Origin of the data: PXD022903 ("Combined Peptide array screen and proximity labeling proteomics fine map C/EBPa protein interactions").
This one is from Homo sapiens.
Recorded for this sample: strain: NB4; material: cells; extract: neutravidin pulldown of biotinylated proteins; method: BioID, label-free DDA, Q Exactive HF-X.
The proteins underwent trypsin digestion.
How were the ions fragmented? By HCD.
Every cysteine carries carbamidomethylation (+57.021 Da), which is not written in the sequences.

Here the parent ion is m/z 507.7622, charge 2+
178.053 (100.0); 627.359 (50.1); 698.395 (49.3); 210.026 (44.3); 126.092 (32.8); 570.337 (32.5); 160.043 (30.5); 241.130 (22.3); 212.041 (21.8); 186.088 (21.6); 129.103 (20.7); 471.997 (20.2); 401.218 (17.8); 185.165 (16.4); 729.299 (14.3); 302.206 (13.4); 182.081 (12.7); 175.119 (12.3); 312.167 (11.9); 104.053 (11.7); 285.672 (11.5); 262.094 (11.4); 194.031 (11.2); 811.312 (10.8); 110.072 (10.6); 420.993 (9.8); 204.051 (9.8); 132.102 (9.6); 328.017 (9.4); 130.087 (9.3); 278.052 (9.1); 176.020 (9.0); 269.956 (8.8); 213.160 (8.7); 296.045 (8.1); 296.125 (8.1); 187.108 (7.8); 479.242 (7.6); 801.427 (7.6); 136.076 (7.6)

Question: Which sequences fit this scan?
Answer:
* GAGMAGPGGLAR	secure

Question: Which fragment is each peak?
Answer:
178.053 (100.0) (?); 627.359 (50.1) (y7); 698.395 (49.3) (y8); 210.026 (44.3) (?); 126.092 (32.8) (?); 570.337 (32.5) (y6); 160.043 (30.5) (?); 241.130 (22.3) (?); 212.041 (21.8) (?); 186.088 (21.6) (b3); 129.103 (20.7) (?); 471.997 (20.2) (?); 401.218 (17.8) (?); 185.165 (16.4) (?); 729.299 (14.3) (?); 302.206 (13.4) (?); 182.081 (12.7) (?); 175.119 (12.3) (y1); 312.167 (11.9) (?); 104.053 (11.7) (immonium M); 285.672 (11.5) (y6++); 262.094 (11.4) (?); 194.031 (11.2) (?); 811.312 (10.8) (?); 110.072 (10.6) (?); 420.993 (9.8) (?); 204.051 (9.8) (?); 132.102 (9.6) (?); 328.017 (9.4) (?); 130.087 (9.3) (?); 278.052 (9.1) (?); 176.020 (9.0) (?); 269.956 (8.8) (?); 213.160 (8.7) (?); 296.045 (8.1) (?); 296.125 (8.1) (?); 187.108 (7.8) (?); 479.242 (7.6) (?); 801.427 (7.6) (?); 136.076 (7.6) (?)

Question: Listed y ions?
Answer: y1, y6, y7 and y8.